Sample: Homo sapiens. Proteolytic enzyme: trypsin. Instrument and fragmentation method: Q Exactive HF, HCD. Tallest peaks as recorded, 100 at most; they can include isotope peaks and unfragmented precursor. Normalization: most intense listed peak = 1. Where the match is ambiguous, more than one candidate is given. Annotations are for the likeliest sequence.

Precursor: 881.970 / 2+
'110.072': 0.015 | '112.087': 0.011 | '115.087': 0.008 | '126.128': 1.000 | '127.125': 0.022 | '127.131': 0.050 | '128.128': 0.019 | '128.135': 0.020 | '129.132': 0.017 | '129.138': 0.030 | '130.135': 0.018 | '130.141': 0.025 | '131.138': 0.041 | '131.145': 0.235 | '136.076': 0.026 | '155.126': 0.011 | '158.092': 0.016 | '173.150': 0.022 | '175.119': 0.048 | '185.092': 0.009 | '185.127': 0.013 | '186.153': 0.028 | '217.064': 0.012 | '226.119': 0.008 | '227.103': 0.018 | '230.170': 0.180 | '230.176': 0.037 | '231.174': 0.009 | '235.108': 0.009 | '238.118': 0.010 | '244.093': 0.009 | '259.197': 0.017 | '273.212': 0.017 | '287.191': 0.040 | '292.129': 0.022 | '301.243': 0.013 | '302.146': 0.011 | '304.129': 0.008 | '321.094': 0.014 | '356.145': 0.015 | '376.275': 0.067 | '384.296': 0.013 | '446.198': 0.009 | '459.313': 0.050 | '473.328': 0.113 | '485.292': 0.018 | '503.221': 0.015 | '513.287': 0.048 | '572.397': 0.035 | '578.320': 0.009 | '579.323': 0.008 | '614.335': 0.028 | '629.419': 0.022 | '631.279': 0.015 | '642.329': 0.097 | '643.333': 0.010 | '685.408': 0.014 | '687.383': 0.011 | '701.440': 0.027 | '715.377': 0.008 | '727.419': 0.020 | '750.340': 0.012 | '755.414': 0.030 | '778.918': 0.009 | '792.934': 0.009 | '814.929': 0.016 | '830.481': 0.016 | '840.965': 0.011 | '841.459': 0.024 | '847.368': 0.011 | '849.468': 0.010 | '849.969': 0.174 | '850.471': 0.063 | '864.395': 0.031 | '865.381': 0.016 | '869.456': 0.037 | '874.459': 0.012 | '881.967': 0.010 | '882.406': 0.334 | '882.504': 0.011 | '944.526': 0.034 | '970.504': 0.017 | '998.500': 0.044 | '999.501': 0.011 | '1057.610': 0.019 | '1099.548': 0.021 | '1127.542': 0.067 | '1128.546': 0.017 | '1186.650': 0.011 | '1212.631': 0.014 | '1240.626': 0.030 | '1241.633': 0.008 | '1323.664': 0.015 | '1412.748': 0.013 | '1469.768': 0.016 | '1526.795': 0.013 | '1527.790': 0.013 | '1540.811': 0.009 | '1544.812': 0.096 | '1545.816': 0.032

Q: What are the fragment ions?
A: 376.275: y1 +K(tmt); 287.191: b1 +(tmt)-G; 513.287: b3 +PE; 642.329: b4 +E; 755.414: b5 +I; 869.456: b6 +N; 998.500: b7 +E; 1127.542: b8 +E; 1240.626: b9 +L; 459.313: y2-CH4SO; 572.397: y3-CH4SO; 701.440: y4-CH4SO; 830.481: y5-CH4SO; 944.526: y6-CH4SO; 1057.610: y7-CH4SO; 1186.650: y8-CH4SO; 1412.748: y10-CH4SO; 1323.664: b10-CH4SO; 259.197: a1; 485.292: a3; 614.335: a4; 727.419: a5; 841.459: a6; 970.504: a7; 1099.548: a8; 1212.631: a9; 849.969: parent-CH4SO++; 881.967: parent++; 356.145: internal PEE; 230.170: intact tag; 126.128: tag reporter; 127.125: tag reporter; 127.131: tag reporter; 128.128: tag reporter; 128.135: tag reporter; 129.132: tag reporter; 129.138: tag reporter; 130.135: tag reporter; 130.141: tag reporter; 131.138: tag reporter; 131.145: tag reporter; 231.174: intact tag 13C; 643.333: b4 13C; 850.471: parent-CH4SO++ 13C; 999.501: b7 13C; 1128.546: b8 13C; 1241.633: b9 13C

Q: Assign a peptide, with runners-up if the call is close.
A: (tmt)-GPEEINEELM(ox)K(tmt)
Confidence: 0.99

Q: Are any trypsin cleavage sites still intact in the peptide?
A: None.